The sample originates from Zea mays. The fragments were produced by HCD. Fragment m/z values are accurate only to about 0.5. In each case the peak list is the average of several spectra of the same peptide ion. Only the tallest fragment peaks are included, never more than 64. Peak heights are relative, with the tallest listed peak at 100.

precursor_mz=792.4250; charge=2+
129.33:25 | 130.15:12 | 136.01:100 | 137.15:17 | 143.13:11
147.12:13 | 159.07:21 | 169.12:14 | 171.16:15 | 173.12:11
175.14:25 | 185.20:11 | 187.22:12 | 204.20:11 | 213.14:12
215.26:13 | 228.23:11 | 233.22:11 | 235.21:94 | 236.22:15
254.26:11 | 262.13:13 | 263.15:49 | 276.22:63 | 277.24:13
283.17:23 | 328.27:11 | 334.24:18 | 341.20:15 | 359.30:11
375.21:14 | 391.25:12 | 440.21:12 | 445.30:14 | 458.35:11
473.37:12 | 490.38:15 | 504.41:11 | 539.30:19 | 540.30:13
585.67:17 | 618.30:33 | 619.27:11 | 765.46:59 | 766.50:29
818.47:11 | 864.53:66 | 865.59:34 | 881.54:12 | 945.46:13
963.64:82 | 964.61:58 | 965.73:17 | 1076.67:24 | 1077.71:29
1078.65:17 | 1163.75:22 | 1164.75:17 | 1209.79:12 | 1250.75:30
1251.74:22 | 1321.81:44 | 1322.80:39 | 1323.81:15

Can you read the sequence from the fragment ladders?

Since the precursor at m/z 792.4250 has charge 2+, its neutral mass is 1582.835 Da.

Here is the y series, read from the C-terminus and starting from water plus a proton (19.018):
y1 175.14: +156.12 = R
y2 276.22: +101.08 = T
y3 391.25: +115.03 = D
y4 504.41: +113.16 = L/I
y5 618.30: +113.89 = N
y6 765.46: +147.16 = F
y7 864.53: +99.07 = V
y8 963.64: +99.11 = V
y9 1076.67: +113.03 = L/I
y10 1163.75: +87.08 = S
y11 1250.75: +87.00 = S
y12 1321.81: +71.06 = A
From the last y ion up to MH+: 262.03 = a mass that would fit D + F, or D + M(+15.99), or M + M, or V + Y

b ladder, read from the N-terminal end, beginning with a proton (1.007):
b2 263.15: +262.14 = a mass that would fit D + F, or D + M(+15.99), or M + M, or V + Y
b3 334.24: +71.09 = A

These singly charged ions give only part of the sequence: (262.14 Da)ASSLVVFNLDTR. Read L as L or I.

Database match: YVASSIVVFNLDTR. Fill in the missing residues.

- YV: calculated 262.132, observed 262.14
Total: 1582.836 Da calculated, 1582.835 Da from the precursor.

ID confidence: 0.99
Interpreted peaks: {"175.14": "y1", "235.21": "a2", "263.15": "b2", "276.22": "y2", "334.24": "b3", "391.25": "y3", "490.38": "b5-H2O", "504.41": "y4", "618.30": "y5", "619.27": "y5 isotope", "765.46": "y6", "766.50": "y6 isotope", "864.53": "y7", "865.59": "y7 isotope", "963.64": "y8", "964.61": "y8 isotope", "1076.67": "y9", "1163.75": "y10", "1164.75": "y10 isotope", "1250.75": "y11", "1251.74": "y11 isotope", "1321.81": "y12", "1322.80": "y12 isotope"}